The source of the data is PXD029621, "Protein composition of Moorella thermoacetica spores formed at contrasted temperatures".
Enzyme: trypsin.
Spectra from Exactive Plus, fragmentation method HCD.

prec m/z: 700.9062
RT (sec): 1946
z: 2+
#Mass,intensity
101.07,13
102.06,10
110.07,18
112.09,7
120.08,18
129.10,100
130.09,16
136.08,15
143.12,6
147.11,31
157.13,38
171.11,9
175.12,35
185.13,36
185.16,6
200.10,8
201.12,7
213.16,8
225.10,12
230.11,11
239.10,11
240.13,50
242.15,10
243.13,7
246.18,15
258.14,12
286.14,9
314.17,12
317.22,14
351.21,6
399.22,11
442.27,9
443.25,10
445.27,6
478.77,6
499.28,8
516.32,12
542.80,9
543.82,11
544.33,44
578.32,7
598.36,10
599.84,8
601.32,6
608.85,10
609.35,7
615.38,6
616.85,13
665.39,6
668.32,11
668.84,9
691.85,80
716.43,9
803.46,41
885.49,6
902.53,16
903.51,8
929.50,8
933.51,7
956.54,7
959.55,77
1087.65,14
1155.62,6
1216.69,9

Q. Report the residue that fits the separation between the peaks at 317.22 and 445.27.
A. With a residue mass of 128.06, glutamine (Q) matches the gap of 128.05.

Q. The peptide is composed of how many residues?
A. Its length is 14 residues.

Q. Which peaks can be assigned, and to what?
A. imm. Q = 101.07, imm. E = 102.06, y1-H2O = 129.10, y1-NH3 = 130.09, int(VA-CO) = 143.12, y1 = 147.11, a2 = 157.13, int(VA) = 171.11, b2 = 185.13, int(AQ) = 200.10, int(TV) = 201.12, int(EK-H2O) = 240.13, int(LE) = 243.13, y2 = 246.18, int(EK) = 258.14, b3 = 314.17, y3 = 317.22, b4 = 442.27, b9++ = 443.25, y4 = 445.27, b10++ = 478.77, b5 = 499.28, y5 = 516.32, b11++ = 542.80, y11++ = 544.33, b12++ = 578.32, b6 = 598.36, y12-H2O++ = 599.84, y12++ = 608.85, y6 = 615.38, y13++ = 665.39, y7 = 716.43, y8 = 803.46, b9 = 885.49, y9 = 902.53, b10 = 956.54, y10 = 959.55, y11 = 1087.65, b12 = 1155.62, y12 = 1216.69

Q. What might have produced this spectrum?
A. ALEKGVSTVAQAVK
Estimated probability: 99%

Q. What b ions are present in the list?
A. b2, b3, b4, b5, b6, b9, b10, b11 and b12.

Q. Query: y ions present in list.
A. y1, y2, y3, y4, y5, y6, y7, y8, y9, y10, y11, y12 and y13.

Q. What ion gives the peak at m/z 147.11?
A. m/z 147.11 is due to y1, that is, the last residue (K), charge 1+.